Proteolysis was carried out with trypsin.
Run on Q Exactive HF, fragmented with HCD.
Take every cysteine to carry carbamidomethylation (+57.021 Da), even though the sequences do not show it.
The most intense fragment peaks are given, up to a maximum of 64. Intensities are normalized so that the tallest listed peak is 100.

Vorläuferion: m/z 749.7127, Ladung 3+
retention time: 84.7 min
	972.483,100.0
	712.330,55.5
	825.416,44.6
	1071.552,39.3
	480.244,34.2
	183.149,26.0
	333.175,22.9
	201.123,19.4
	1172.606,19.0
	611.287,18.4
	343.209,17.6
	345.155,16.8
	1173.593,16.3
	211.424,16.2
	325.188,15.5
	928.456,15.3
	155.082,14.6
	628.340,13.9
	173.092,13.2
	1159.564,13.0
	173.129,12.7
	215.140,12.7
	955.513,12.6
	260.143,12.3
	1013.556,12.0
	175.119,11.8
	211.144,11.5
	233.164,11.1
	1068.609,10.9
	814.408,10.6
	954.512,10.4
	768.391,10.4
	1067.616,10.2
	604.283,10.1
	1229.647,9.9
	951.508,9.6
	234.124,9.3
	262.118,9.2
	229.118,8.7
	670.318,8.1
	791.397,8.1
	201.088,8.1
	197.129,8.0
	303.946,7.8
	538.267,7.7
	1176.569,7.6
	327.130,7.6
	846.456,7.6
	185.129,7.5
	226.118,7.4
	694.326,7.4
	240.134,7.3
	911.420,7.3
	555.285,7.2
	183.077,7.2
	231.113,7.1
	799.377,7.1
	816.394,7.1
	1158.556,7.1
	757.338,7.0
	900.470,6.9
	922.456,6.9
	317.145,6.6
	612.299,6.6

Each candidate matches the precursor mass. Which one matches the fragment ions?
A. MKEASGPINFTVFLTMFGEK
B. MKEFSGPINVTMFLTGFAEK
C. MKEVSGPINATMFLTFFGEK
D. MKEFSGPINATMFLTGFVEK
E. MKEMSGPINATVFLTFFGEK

Chosen: A (MKEASGPINFTVFLTMFGEK). The b and y ions that match come to 15 for A, 1 for B, 3 for C, 5 for D and 3 for E.

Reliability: near certain
Marked peaks: int GP (155.082), int EA-CO (173.092), int TV-CO (173.129), int EA-H2O (183.077), int PI-CO (183.149), int LT-H2O (197.129), int EA (201.088), int TV (201.123), int PI (211.144), int LT (215.140), int NF-CO (234.124), b2 (260.143), int NF (262.118), int PIN (325.188), y3 (333.175), y4 (480.244), b10++ (538.267), b6 (604.283), y5 (611.287), y6-H2O (694.326), y6 (712.330), b14++ (768.391), b8 (814.408), y7 (825.416), b9-NH3 (911.420), b9 (928.456), y8 (972.483), y9 (1071.552), b11-H2O (1158.556), y10 (1172.606), b11 (1176.569)